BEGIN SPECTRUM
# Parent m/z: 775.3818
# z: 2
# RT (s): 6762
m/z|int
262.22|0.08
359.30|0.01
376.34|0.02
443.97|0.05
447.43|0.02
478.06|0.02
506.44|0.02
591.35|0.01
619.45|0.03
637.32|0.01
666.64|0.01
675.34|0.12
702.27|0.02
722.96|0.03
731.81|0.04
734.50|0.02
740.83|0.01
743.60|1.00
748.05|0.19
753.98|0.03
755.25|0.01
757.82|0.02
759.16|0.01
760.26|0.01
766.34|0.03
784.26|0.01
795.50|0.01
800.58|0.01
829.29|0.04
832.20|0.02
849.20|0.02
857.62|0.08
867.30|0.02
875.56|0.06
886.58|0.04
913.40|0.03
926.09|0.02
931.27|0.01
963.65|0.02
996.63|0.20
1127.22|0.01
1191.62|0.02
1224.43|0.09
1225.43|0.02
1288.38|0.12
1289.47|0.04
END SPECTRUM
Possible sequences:
  [TMT6plex]-EFIM[Oxidation]FPYDSR | secure
Explained intensity: 10%
Backbone bonds with an ion: 3 of 9
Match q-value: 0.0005
Protein match: Protein TASOR (TASOR, Q9UK61)
Neutral mass: 1548.749 Da
Order not shown by the fragments: E1-F2, M4-D8, S9-R10
Peaks accounted for:
262.22,y2
506.44,b2
619.45,b3
1288.38,b8
1289.47,b8 isotope

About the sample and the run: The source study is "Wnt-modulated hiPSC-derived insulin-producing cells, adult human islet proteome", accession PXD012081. Material from Homo sapiens was analysed. The sample: run type: fraction series; material: hiPSC-derived pancreatic endocrine cells and adult pancreatic islets (mixed in TMT pool); extract: basic pH reversed-phase peptide fraction. Digestion protease: trypsin. Data were collected with CID fragmentation on Orbitrap Fusion. MS2 resolution: low (0.5 m/z tolerance).